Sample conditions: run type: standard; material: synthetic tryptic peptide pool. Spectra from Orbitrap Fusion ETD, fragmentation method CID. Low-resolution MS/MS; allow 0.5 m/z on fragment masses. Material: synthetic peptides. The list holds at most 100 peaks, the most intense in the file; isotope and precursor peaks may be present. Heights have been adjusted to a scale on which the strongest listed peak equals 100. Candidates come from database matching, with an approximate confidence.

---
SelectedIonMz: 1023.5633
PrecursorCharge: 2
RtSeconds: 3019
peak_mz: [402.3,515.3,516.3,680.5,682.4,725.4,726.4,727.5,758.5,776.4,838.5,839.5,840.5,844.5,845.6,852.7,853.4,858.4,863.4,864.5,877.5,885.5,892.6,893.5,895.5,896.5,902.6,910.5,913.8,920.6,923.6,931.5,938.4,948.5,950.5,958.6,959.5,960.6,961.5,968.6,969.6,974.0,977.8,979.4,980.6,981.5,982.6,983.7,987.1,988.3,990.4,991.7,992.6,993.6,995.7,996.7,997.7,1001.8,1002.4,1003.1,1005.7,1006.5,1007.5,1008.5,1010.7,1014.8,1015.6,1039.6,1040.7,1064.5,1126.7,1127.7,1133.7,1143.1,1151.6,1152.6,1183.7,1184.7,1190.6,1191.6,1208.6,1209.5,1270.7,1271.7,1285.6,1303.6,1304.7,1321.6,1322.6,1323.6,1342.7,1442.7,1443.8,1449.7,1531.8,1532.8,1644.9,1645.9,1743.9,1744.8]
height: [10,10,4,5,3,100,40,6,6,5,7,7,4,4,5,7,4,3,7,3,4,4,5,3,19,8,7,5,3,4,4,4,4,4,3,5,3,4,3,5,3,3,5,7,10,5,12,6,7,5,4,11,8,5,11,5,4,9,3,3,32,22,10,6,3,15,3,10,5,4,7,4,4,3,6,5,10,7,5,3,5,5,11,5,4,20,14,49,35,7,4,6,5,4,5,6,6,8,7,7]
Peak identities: 402.3 y3, 515.3 y4, 725.4 y6, 838.5 y7, 895.5 y8, 982.6 y9, 1039.6 y10, 1126.7 y11, 1183.7 y12, 1270.7 y13, 1442.7 y15, 910.5 y18^2, 776.4 b7, 863.4 b8, 920.6 b9, 1064.5 b11, 1151.6 b12, 1208.6 b13, 1321.6 b14, 1531.8 b16, 1644.9 b17, 1743.9 b18, 877.5 y8-H2O, 758.5 b7-H2O, 902.6 b9-H2O, 1190.6 b13-H2O, 1303.6 b14-H2O, 892.6 a9, 1014.8 p-H2O^2, 516.3 y4+i, 726.4 y6+i, 864.5 b8+i, 896.5 y8+i, 983.7 y9+i, 1040.7 y10+i, 1127.7 y11+i, 1152.6 b12+i, 1184.7 y12+i, 1191.6 b13-H2O+i, 1271.7 y13+i, 1304.7 b14-H2O+i, 1322.6 b14+i, 1443.8 y15+i, 1744.8 b18+i
Peptide: LIYDVTASGSGSGLPLLVQR, 99%
Modifications: none
Formula: C91H152N24O29
Precursor error: -1.8 ppm
Intensity explained: 61%
Backbone bonds with an ion: 13 of 19
Neutral mass: 2045.112 Da
Order taken from the database: Y3-V5, T6-A7, P15-L16, Q19-R20